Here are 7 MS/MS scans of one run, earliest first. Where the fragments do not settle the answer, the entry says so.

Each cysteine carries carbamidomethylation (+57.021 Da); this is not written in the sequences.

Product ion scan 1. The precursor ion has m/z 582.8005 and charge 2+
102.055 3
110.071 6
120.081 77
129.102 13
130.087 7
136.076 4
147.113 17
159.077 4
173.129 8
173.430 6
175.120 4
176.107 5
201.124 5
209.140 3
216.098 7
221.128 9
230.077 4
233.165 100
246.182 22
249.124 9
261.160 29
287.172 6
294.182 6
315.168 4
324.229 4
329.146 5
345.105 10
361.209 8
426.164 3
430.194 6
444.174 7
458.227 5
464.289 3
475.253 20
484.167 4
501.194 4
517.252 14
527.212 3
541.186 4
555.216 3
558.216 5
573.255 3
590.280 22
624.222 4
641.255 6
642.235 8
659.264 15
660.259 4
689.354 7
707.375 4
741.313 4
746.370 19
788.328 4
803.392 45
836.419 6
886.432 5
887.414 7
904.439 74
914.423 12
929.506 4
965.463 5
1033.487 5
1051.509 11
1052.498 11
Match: IFTGGVDNDVK
Probability correct: 0.99
Modifications: none
Intensity explained: 75%
Order taken from the database: none
Ions assigned:
102.055 3 unassigned
110.071 6 unassigned
120.081 77 imm. F
129.102 13 y1-H2O
130.087 7 y1-NH3
136.076 4 unassigned
147.113 17 y1
159.077 4 internal TG
173.129 8 unassigned
173.430 6 unassigned
175.120 4 unassigned
176.107 5 unassigned
201.124 5 unassigned
209.140 3 unassigned
216.098 7 internal TGG
221.128 9 internal FT-CO
230.077 4 internal DN
233.165 100 a2
246.182 22 y2
249.124 9 internal FT
261.160 29 b2
287.172 6 unassigned
294.182 6 unassigned
315.168 4 internal TGGV
324.229 4 unassigned
329.146 5 internal VDN
345.105 10 internal DND
361.209 8 y3
426.164 3 unassigned
430.194 6 unassigned
444.174 7 internal VDND
458.227 5 y4-NH3
464.289 3 unassigned
475.253 20 y4
484.167 4 unassigned
501.194 4 unassigned
517.252 14 y10-H2O²⁺
527.212 3 unassigned
541.186 4 unassigned
555.216 3 unassigned
558.216 5 unassigned
573.255 3 y5-NH3
590.280 22 y5
624.222 4 unassigned
641.255 6 unassigned
642.235 8 unassigned
659.264 15 unassigned
660.259 4 unassigned
689.354 7 y6
707.375 4 unassigned
741.313 4 unassigned
746.370 19 y7
788.328 4 unassigned
803.392 45 y8
836.419 6 unassigned
886.432 5 y9-H2O
887.414 7 y9-NH3
904.439 74 y9
914.423 12 unassigned
929.506 4 unassigned
965.463 5 unassigned
1033.487 5 unassigned
1051.509 11 y10
1052.498 11 unassigned

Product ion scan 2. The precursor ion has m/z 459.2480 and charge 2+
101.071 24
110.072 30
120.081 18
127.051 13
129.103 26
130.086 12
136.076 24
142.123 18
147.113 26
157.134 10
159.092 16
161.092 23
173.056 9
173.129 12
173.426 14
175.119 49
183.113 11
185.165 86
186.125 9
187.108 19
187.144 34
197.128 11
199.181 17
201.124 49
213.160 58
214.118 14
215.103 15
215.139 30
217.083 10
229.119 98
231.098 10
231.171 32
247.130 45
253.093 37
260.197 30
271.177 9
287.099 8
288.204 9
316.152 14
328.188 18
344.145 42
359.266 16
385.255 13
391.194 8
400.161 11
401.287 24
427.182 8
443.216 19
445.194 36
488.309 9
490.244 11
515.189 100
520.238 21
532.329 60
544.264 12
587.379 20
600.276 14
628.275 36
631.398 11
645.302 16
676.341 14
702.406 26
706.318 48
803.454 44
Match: GDNVMIIR
Probability correct: 0.90
Modifications: none
Intensity explained: 11%
Order taken from the database: G1-D2
Ions assigned:
101.071 24 unassigned
110.072 30 unassigned
120.081 18 unassigned
127.051 13 unassigned
129.103 26 unassigned
130.086 12 unassigned
136.076 24 unassigned
142.123 18 unassigned
147.113 26 unassigned
157.134 10 unassigned
159.092 16 unassigned
161.092 23 unassigned
173.056 9 b2
173.129 12 unassigned
173.426 14 unassigned
175.119 49 y1
183.113 11 unassigned
185.165 86 unassigned
186.125 9 unassigned
187.108 19 unassigned
187.144 34 unassigned
197.128 11 unassigned
199.181 17 unassigned
201.124 49 unassigned
213.160 58 unassigned
214.118 14 unassigned
215.103 15 unassigned
215.139 30 unassigned
217.083 10 unassigned
229.119 98 unassigned
231.098 10 unassigned
231.171 32 unassigned
247.130 45 unassigned
253.093 37 unassigned
260.197 30 unassigned
271.177 9 y2-NH3
287.099 8 b3
288.204 9 y2
316.152 14 unassigned
328.188 18 unassigned
344.145 42 unassigned
359.266 16 unassigned
385.255 13 unassigned
391.194 8 unassigned
400.161 11 unassigned
401.287 24 y3
427.182 8 unassigned
443.216 19 unassigned
445.194 36 unassigned
488.309 9 unassigned
490.244 11 unassigned
515.189 100 unassigned
520.238 21 unassigned
532.329 60 y4
544.264 12 unassigned
587.379 20 unassigned
600.276 14 unassigned
628.275 36 unassigned
631.398 11 y5
645.302 16 unassigned
676.341 14 unassigned
702.406 26 unassigned
706.318 48 unassigned
803.454 44 unassigned

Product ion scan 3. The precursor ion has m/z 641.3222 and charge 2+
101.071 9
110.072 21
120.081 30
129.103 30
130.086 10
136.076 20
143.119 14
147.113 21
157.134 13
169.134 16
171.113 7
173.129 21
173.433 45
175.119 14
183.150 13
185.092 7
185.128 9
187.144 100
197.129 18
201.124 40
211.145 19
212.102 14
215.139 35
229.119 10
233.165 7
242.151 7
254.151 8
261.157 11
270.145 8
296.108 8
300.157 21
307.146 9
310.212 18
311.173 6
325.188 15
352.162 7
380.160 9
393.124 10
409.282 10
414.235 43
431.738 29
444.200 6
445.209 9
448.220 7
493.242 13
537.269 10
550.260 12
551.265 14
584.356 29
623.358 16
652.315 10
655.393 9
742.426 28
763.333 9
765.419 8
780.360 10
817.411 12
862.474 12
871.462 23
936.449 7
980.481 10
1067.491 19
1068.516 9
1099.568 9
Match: TLSSIQDFENK
Probability correct: 0.99
Modifications: none
Intensity explained: 31%
Order taken from the database: T1-L2, S4-I5, Q6-D7, F8-E9
Ions assigned:
101.071 9 imm. Q
110.072 21 unassigned
120.081 30 imm. F
129.103 30 y1-H2O
130.086 10 y1-NH3
136.076 20 unassigned
143.119 14 unassigned
147.113 21 y1
157.134 13 unassigned
169.134 16 unassigned
171.113 7 unassigned
173.129 21 unassigned
173.433 45 unassigned
175.119 14 unassigned
183.150 13 unassigned
185.092 7 unassigned
185.128 9 unassigned
187.144 100 a2
197.129 18 b2-H2O
201.124 40 unassigned
211.145 19 unassigned
212.102 14 unassigned
215.139 35 b2
229.119 10 unassigned
233.165 7 unassigned
242.151 7 unassigned
254.151 8 unassigned
261.157 11 y2
270.145 8 unassigned
296.108 8 unassigned
300.157 21 unassigned
307.146 9 unassigned
310.212 18 unassigned
311.173 6 unassigned
325.188 15 unassigned
352.162 7 unassigned
380.160 9 unassigned
393.124 10 unassigned
409.282 10 unassigned
414.235 43 unassigned
431.738 29 unassigned
444.200 6 unassigned
445.209 9 unassigned
448.220 7 unassigned
493.242 13 unassigned
537.269 10 y4
550.260 12 unassigned
551.265 14 unassigned
584.356 29 unassigned
623.358 16 unassigned
652.315 10 unassigned
655.393 9 unassigned
742.426 28 unassigned
763.333 9 y6-NH3
765.419 8 unassigned
780.360 10 y6
817.411 12 unassigned
862.474 12 unassigned
871.462 23 unassigned
936.449 7 unassigned
980.481 10 y8
1067.491 19 y9
1068.516 9 unassigned
1099.568 9 unassigned

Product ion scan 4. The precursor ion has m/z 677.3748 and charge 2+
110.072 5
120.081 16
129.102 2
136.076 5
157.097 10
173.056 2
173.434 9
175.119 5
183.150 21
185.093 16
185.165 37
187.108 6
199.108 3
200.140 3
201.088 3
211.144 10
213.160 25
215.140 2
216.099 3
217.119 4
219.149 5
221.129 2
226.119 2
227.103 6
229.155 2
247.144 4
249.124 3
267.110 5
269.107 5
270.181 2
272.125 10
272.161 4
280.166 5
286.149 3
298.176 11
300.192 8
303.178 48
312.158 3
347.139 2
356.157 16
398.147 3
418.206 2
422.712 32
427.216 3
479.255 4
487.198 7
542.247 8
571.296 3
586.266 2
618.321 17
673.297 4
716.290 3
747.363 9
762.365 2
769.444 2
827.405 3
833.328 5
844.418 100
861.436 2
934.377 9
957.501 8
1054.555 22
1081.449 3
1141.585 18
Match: IVSPLPESIDQR
Probability correct: 0.80
Lower-ranked matches: IVSPLPESLDQR [0.20]
Ions assigned for the leading candidate:
110.072 5 unassigned
120.081 16 unassigned
129.102 2 unassigned
136.076 5 unassigned
157.097 10 internal SP-CO
173.056 2 unassigned
173.434 9 unassigned
175.119 5 y1
183.150 21 internal PL-CO
185.093 16 internal SP
185.165 37 a2
187.108 6 internal VS
199.108 3 internal PE-CO
200.140 3 unassigned
201.088 3 unassigned
211.144 10 internal PL
213.160 25 b2
215.140 2 unassigned
216.099 3 unassigned
217.119 4 unassigned
219.149 5 unassigned
221.129 2 unassigned
226.119 2 unassigned
227.103 6 internal PE
229.155 2 unassigned
247.144 4 unassigned
249.124 3 unassigned
267.110 5 unassigned
269.107 5 unassigned
270.181 2 unassigned
272.125 10 unassigned
272.161 4 unassigned
280.166 5 internal SPL-H2O
286.149 3 y2-NH3
298.176 11 internal SPL
300.192 8 b3
303.178 48 y2
312.158 3 unassigned
347.139 2 unassigned
356.157 16 unassigned
398.147 3 unassigned
418.206 2 y3
422.712 32 y7²⁺
427.216 3 internal LPES
479.255 4 y8²⁺
487.198 7 unassigned
542.247 8 internal PESID
571.296 3 y10²⁺
586.266 2 unassigned
618.321 17 y5
673.297 4 unassigned
716.290 3 unassigned
747.363 9 y6
762.365 2 unassigned
769.444 2 unassigned
827.405 3 unassigned
833.328 5 unassigned
844.418 100 y7
861.436 2 unassigned
934.377 9 unassigned
957.501 8 y8
1054.555 22 y9
1081.449 3 unassigned
1141.585 18 y10

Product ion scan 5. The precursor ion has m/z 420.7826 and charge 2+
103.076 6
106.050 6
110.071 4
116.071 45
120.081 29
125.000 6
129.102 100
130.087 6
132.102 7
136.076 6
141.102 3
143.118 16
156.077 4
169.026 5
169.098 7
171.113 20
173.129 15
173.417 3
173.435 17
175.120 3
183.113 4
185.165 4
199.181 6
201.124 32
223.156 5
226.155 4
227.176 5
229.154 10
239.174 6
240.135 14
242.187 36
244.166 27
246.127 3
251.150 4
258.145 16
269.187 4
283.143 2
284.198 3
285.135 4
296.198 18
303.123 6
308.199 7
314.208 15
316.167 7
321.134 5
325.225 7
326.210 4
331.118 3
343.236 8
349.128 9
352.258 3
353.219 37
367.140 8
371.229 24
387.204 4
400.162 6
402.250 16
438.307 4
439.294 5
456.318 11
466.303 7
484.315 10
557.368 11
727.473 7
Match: LGISLLKP
Probability correct: 0.99
Modifications: none
Intensity explained: 40%
Order taken from the database: none
Ions assigned:
103.076 6 unassigned
106.050 6 unassigned
110.071 4 unassigned
116.071 45 y1
120.081 29 unassigned
125.000 6 unassigned
129.102 100 unassigned
130.087 6 unassigned
132.102 7 unassigned
136.076 6 unassigned
141.102 3 unassigned
143.118 16 a2
156.077 4 unassigned
169.026 5 unassigned
169.098 7 unassigned
171.113 20 b2
173.129 15 unassigned
173.417 3 unassigned
173.435 17 unassigned
175.120 3 unassigned
183.113 4 unassigned
185.165 4 unassigned
199.181 6 unassigned
201.124 32 unassigned
223.156 5 unassigned
226.155 4 y2-H2O
227.176 5 unassigned
229.154 10 unassigned
239.174 6 unassigned
240.135 14 internal GIS-H2O
242.187 36 unassigned
244.166 27 y2
246.127 3 unassigned
251.150 4 unassigned
258.145 16 internal GIS
269.187 4 unassigned
283.143 2 unassigned
284.198 3 b3
285.135 4 unassigned
296.198 18 internal ISL-H2O
303.123 6 unassigned
308.199 7 unassigned
314.208 15 internal ISL
316.167 7 unassigned
321.134 5 unassigned
325.225 7 unassigned
326.210 4 unassigned
331.118 3 unassigned
343.236 8 a4
349.128 9 unassigned
352.258 3 unassigned
353.219 37 b4-H2O
367.140 8 unassigned
371.229 24 b4
387.204 4 unassigned
400.162 6 unassigned
402.250 16 unassigned
438.307 4 unassigned
439.294 5 unassigned
456.318 11 a5
466.303 7 b5-H2O
484.315 10 b5
557.368 11 y5
727.473 7 y7

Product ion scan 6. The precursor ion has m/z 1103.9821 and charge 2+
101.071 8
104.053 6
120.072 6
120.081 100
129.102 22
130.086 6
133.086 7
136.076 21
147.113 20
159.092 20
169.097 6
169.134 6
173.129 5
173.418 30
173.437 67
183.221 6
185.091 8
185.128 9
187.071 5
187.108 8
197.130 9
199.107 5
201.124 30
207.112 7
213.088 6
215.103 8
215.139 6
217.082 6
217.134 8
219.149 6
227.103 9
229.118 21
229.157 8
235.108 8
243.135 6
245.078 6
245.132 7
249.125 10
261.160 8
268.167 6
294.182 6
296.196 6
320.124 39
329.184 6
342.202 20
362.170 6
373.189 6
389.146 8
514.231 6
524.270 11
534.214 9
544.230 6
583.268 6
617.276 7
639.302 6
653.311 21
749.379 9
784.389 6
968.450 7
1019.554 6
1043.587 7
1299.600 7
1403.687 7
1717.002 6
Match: GDFVDESSATTESDIEETFK
Probability correct: 0.45
Lower-ranked matches: GDFVDESSATTESDLEETFK [0.45]
Ions assigned for the leading candidate:
101.071 8 unassigned
104.053 6 unassigned
120.072 6 unassigned
120.081 100 imm. F
129.102 22 y1-H2O
130.086 6 y1-NH3
133.086 7 unassigned
136.076 21 unassigned
147.113 20 y1
159.092 20 unassigned
169.097 6 unassigned
169.134 6 unassigned
173.129 5 unassigned
173.418 30 unassigned
173.437 67 unassigned
183.221 6 unassigned
185.091 8 unassigned
185.128 9 unassigned
187.071 5 unassigned
187.108 8 unassigned
197.130 9 unassigned
199.107 5 unassigned
201.124 30 unassigned
207.112 7 unassigned
213.088 6 unassigned
215.103 8 unassigned
215.139 6 unassigned
217.082 6 unassigned
217.134 8 unassigned
219.149 6 unassigned
227.103 9 unassigned
229.118 21 unassigned
229.157 8 unassigned
235.108 8 unassigned
243.135 6 unassigned
245.078 6 unassigned
245.132 7 unassigned
249.125 10 unassigned
261.160 8 unassigned
268.167 6 unassigned
294.182 6 y2
296.196 6 unassigned
320.124 39 b3
329.184 6 unassigned
342.202 20 unassigned
362.170 6 internal DFV
373.189 6 unassigned
389.146 8 unassigned
514.231 6 unassigned
524.270 11 y4
534.214 9 b5
544.230 6 unassigned
583.268 6 unassigned
617.276 7 unassigned
639.302 6 unassigned
653.311 21 y5
749.379 9 y6-NH3
784.389 6 unassigned
968.450 7 y8
1019.554 6 unassigned
1043.587 7 unassigned
1299.600 7 y11
1403.687 7 unassigned
1717.002 6 unassigned

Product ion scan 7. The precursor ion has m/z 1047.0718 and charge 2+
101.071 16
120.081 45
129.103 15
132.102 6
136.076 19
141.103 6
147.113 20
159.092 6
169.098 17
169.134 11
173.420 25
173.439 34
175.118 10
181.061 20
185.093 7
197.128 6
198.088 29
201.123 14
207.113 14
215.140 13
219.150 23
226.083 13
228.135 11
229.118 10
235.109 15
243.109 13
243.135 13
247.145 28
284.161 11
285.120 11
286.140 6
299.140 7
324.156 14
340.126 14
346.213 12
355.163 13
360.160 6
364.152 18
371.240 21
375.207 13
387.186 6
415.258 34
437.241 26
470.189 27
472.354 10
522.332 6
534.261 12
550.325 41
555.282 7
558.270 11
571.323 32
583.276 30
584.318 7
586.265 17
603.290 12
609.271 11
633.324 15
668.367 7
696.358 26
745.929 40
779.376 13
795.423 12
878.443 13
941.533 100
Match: FVQNNPPELIPQEDLIVK
Probability correct: 0.90
Modifications: none
Intensity explained: 46%
Order taken from the database: F1-V2, P6-I10, P11-D14, L15-V17
Ions assigned:
101.071 16 imm. Q
120.081 45 imm. F
129.103 15 y1-H2O
132.102 6 unassigned
136.076 19 unassigned
141.103 6 unassigned
147.113 20 y1
159.092 6 unassigned
169.098 17 unassigned
169.134 11 unassigned
173.420 25 unassigned
173.439 34 unassigned
175.118 10 unassigned
181.061 20 unassigned
185.093 7 unassigned
197.128 6 unassigned
198.088 29 unassigned
201.123 14 unassigned
207.113 14 unassigned
215.140 13 unassigned
219.150 23 a2
226.083 13 unassigned
228.135 11 unassigned
229.118 10 unassigned
235.109 15 unassigned
243.109 13 unassigned
243.135 13 unassigned
247.145 28 b2
284.161 11 unassigned
285.120 11 unassigned
286.140 6 unassigned
299.140 7 unassigned
324.156 14 internal PPE
340.126 14 unassigned
346.213 12 unassigned
355.163 13 internal PQE
360.160 6 unassigned
364.152 18 unassigned
371.240 21 unassigned
375.207 13 b3
387.186 6 unassigned
415.258 34 unassigned
437.241 26 internal PPEL
470.189 27 internal PQED
472.354 10 y4
522.332 6 unassigned
534.261 12 unassigned
550.325 41 internal PPELI
555.282 7 unassigned
558.270 11 unassigned
571.323 32 unassigned
583.276 30 internal PQEDL
584.318 7 unassigned
586.265 17 b5-NH3
603.290 12 b5
609.271 11 unassigned
633.324 15 unassigned
668.367 7 unassigned
696.358 26 internal PQEDLI
745.929 40 y13²⁺
779.376 13 unassigned
795.423 12 unassigned
878.443 13 unassigned
941.533 100 y8

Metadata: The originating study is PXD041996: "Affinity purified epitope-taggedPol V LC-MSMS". The sample was obtained from Arabidopsis thaliana. RNA polymerase V was affinity purified from an Arabidopsis thaliana T87 cell line stably expressing FLAG-tagged NRPE1 and analysed by LC-MS/MS to confirm its subunit composition, supporting a cryo-EM structure of the Pol V elongation complex bound to KTF1. A single run was acquired. Experimental condition: strain: T87 cell line; material: cultured cells; genotype: stably expressing 3xFLAG-10xHis-NRPE1 and GFP; extract: anti-FLAG affinity purified Pol V complex; medium: JPL3 medium. The sample was digested using trypsin. Fragmentation by HCD; spectra measured on Q Exactive.